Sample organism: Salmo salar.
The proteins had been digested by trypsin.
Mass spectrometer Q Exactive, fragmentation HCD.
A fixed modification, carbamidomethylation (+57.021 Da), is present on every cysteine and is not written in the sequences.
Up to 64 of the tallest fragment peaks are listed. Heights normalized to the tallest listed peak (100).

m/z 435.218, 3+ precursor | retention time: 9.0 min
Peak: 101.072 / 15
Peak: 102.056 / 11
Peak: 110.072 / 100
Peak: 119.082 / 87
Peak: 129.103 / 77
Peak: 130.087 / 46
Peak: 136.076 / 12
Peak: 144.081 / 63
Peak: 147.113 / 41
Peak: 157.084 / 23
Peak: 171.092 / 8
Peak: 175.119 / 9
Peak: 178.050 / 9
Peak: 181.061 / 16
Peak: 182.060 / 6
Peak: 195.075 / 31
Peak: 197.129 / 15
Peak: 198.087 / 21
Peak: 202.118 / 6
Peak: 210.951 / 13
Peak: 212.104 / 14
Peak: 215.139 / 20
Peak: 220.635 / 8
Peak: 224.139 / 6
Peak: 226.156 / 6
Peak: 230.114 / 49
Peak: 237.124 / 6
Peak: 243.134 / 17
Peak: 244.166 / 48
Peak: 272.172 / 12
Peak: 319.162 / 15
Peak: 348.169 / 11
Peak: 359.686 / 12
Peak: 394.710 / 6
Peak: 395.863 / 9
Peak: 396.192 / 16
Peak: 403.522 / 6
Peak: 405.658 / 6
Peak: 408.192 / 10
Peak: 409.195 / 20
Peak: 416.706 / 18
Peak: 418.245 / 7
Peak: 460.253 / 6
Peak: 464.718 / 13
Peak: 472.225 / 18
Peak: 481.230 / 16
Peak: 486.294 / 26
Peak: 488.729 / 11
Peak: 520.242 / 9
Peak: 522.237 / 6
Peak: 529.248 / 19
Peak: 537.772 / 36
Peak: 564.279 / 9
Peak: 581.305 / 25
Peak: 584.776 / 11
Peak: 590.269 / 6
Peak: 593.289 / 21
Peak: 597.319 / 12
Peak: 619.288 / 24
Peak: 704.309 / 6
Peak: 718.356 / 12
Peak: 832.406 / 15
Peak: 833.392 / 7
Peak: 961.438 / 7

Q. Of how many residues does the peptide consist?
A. 10 residues long.

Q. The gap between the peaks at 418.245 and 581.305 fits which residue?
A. The residue matching the gap of 163.060 is tyrosine (Y), residue mass 163.063.

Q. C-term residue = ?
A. K, that is, lysine.

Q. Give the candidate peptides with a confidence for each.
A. TQLENHYRDK
Estimated confidence: confident

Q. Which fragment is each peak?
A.
147.113 → y1
418.245 → y3
581.305 → y4
359.686 → y5 2+
832.406 → y6
416.706 → y6 2+
481.230 → y7 2+
537.772 → y8 2+
230.114 → b2
129.103 → y1-H2O
130.087 → y1-NH3
564.279 → y4-NH3
408.192 → y6-NH3 2+
472.225 → y7-H2O 2+
593.289 → y9-NH3 2+
212.104 → b2-H2O
202.118 → a2
101.072 → Q immonium
102.056 → E immonium
110.072 → H immonium
136.076 → Y immonium

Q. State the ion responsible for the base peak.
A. The m/z 110.072 peak is H immonium, meaning the immonium ion of histidine.

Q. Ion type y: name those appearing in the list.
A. y1, y3, y4, y5, y6, y7 and y8.

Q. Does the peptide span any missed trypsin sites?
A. Count: 1. Location: after R8.

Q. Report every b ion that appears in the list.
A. b2.